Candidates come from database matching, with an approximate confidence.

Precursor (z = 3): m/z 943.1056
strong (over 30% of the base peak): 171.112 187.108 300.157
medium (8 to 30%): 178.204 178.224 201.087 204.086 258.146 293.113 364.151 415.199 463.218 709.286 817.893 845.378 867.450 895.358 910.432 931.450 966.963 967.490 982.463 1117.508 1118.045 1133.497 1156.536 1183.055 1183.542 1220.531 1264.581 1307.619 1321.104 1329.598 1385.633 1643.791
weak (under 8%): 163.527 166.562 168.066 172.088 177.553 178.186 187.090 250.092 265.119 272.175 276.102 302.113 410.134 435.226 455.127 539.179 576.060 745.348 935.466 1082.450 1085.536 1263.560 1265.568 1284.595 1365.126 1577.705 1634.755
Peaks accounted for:
187.108 y2
258.146 y3
931.450 y9
1133.497 y11
1220.531 y12
910.432 y17^2+
966.963 y18^2+
1183.055 y21^2+
1264.581 y22^2+
171.112 b2
300.157 b3
463.218 b4
709.286 b6
895.358 b7
1321.104 b23^2+
982.463 y10-CH4SO
1156.536 y12-CH4SO
1284.595 y13-CH4SO
1385.633 y14-CH4SO
845.378 y16-NH3^2+
435.226 a4
201.087 int AE
265.119 int EY-CO
276.102 int M[Oxidation]Q
293.113 int EY
302.113 int DW
364.151 int AEY
415.199 int DWI
539.179 int EYMD
Peptide call: VAEYMDWILEKTQSSDGNARM[Oxidation]QAPA, probability 99%
Mods: oxidation on M21; Monoisotopic mass: 2826.2953 Da; Precursor mass error: -0.1 ppm; Bonds covered: 11 of 24; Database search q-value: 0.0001; Precursor neutral mass: 2826.295 Da

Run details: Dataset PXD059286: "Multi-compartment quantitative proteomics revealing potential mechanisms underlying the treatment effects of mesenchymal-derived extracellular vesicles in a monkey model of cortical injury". The sample comes from Macaca mulatta. Experimental condition: material: depleted plasma; health: cortical injury of primary motor cortex; time: 14 days after injury (before second infusion). The proteins had been digested by trypsin. Data were collected with HCD fragmentation on Orbitrap Fusion Lumos.